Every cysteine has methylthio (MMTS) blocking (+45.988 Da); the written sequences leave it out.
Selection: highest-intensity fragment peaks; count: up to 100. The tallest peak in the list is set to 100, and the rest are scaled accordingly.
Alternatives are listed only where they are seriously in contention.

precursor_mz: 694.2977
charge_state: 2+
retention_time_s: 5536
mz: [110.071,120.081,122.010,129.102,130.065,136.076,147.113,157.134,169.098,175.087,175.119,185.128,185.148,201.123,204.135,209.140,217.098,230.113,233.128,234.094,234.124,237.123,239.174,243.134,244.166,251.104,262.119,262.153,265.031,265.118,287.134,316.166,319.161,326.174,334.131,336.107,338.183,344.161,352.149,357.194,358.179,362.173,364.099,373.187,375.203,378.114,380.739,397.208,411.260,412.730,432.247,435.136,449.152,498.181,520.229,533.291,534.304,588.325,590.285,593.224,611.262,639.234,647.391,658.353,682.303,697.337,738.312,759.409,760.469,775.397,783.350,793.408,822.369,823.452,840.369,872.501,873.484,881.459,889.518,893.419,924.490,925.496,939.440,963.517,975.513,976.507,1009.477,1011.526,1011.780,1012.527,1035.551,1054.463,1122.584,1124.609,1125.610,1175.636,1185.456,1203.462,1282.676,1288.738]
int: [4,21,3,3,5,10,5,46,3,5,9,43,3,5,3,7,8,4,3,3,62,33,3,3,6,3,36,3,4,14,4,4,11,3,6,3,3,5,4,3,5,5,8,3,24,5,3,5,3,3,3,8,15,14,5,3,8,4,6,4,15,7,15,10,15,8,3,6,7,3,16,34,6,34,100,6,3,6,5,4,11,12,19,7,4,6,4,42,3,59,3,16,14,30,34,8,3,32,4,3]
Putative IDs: {"ALCDVGTAISCSR": "99%"}
Theoretical neutral mass: 1386.5764 Da; Explained intensity: 32%; Bond coverage: 10 of 12; Order not fixed by the main ion series: A1-L2, S10-C11
Ions assigned: 840.369 [y8]; 157.134 [a2]; 185.128 [b2]; 1203.462 [y11]; 939.440 [y9]; 1054.463 [y10]; 783.350 [y7]; 611.262 [y5]; 682.303 [y6]; 449.152 [b4]; 498.181 [y4]; 175.119 [y1]; 364.099 [CDV internal]; 822.369 [y8-H2O]; 378.114 [LCD internal]; 230.113 [GTA internal]; 593.224 [y11-H2O 2+]; 262.153 [y2]; 1185.456 [y11-H2O]
Likely also present: NFLSTPQFLYR/2 at m/z 693.37, with 262.119 [b2]; 338.183 [y2]; 375.203 [b3]; 823.452 [y6]; 924.490 [y7]; 1011.526 [y8]; 1124.609 [y9]

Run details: The sample was obtained from Rattus norvegicus. Protease: trypsin. Measured on Orbitrap Exploris 480 (HCD).